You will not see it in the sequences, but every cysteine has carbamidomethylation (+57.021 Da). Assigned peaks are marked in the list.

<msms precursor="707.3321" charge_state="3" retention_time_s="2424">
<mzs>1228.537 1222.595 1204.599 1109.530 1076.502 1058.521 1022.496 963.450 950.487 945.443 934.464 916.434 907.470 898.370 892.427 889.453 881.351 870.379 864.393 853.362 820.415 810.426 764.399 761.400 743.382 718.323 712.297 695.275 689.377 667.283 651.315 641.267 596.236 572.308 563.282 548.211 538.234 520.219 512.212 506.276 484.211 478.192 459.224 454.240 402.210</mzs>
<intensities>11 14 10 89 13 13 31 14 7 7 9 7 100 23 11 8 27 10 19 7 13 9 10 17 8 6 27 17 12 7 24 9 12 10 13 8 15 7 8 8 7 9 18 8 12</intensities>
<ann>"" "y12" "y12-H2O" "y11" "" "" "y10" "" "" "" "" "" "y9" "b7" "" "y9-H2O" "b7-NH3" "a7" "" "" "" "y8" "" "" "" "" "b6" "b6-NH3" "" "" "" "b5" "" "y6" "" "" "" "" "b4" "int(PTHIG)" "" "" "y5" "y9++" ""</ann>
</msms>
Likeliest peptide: FSNYEAWLSDPTHIGPSAQ (99%)
Modified residues: none
Molecular formula: C96H134N24O31
Error: +4.6 ppm
Matched intensity: 59%
Backbone bonds with an ion: 10 of 18
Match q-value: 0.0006
Neutral mass: 2118.974 Da
Cleavage: one end was not made by the enzyme
Order not fixed by the main ion series: F1-Y4, T12-H13, G15-Q19

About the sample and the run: The specimen is from Arabidopsis thaliana. The sample: strain: Col-0; time: 2.5 weeks growth; medium: soil, 16 hour photoperiod. For digestion, trypsin was used. Instrument of acquisition: Q Exactive.